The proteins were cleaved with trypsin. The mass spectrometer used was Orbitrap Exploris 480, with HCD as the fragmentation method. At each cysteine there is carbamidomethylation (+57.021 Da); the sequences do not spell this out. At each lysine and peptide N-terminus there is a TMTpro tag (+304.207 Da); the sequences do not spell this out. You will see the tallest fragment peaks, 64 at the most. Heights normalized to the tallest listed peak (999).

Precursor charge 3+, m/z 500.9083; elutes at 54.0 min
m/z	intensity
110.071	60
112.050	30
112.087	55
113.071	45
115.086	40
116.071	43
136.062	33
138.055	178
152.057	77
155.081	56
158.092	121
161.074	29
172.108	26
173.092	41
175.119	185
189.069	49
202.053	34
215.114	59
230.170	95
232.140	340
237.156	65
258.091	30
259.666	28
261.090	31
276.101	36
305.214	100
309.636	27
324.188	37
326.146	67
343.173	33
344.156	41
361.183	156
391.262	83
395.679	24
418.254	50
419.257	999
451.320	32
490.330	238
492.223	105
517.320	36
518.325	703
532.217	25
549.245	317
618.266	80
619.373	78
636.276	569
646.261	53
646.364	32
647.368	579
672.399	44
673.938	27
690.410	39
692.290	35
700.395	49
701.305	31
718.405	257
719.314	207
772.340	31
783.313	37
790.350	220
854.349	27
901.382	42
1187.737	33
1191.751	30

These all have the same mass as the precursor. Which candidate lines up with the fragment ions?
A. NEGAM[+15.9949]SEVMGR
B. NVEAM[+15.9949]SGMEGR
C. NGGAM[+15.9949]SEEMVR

Answer: B

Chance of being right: 0.99
Ion assignments: 419.26: b1+, 518.33: b2+, 647.37: b3+, 636.28: y6+, 232.14: y2+, 549.25: y5+, 718.41: b4+, 490.33: a2+, 790.35: y8-CH4SO+, 719.31: y7-CH4SO+, 175.12: y1+, 361.18: y3+, 158.09: y1-NH3+, 492.22: y4+, 305.21: cleaved tag, 391.26: a1+, 618.27: y6-H2O+, 619.37: a3+, 215.11: y2-NH3+, 112.09: immonium R-NH3, 189.07: internal GM, 700.40: b4-H2O+, 344.16: y3-NH3+, 690.41: a4+, 783.31: y7+, 276.10: internal SGM, 343.17: y3-H2O+, 261.09: internal ME, 258.09: internal SGM-H2O, 161.07: internal GM-CO, 854.35: y8+, 309.64: y6-H2O++, 532.22: y5-NH3+